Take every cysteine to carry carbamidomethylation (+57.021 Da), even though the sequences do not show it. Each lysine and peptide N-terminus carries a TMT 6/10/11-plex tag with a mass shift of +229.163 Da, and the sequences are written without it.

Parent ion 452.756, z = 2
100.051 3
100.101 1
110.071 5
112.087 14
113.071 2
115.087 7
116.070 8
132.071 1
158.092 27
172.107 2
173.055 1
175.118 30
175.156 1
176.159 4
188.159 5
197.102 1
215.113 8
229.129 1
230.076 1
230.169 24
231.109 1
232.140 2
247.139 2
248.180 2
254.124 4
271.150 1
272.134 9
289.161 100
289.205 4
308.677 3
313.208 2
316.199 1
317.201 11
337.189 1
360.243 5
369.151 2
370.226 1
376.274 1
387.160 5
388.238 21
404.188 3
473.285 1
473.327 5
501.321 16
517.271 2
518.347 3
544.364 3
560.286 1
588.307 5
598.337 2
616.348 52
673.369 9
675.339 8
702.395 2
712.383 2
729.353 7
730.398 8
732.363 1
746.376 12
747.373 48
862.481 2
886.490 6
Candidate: SAIDGGR (prob. 0.99)
Mods: only the fixed ones | Formula: C34[13C]4H66N11[15N]O13 | Monoisotopic mass: 903.4977 Da | Intensity explained: 69% | Cleavages seen: 6 of 6 | From protein: Cation-transporting P-type ATPase N-terminal domain-containing protein (NEMVEDRAFT_v1g166011, A7S3I0) | Position in protein: 1090-1096 | Observed mass: 903.497 Da | Order not shown by the fragments: none
Fragment annotation: imm(R-NH3) 112.087, y1-NH3 158.092, internal-DG 173.055, y1 175.118, y2-NH3 215.113, internal-DGG 230.076, tag ion 230.169, y2 232.140, y3-H2O 271.150, y3-NH3 272.134, y3 289.161, a1 289.205, b1 317.201, a2 360.243, b2-H2O 370.226, y4-NH3 387.160, b2 388.238, y4 404.188, a3 473.327, b3 501.321, y5 517.271, y6 588.307, b4-H2O 598.337, b4 616.348, b5 673.369, b6-H2O 712.383

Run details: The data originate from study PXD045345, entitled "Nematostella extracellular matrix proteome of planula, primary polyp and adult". The biological source of the sample is Nematostella vectensis. Conditions of this sample: material: decellularized mesoglea (extracellular matrix). Proteins were subjected to digestion with trypsin. Data acquired on Q Exactive.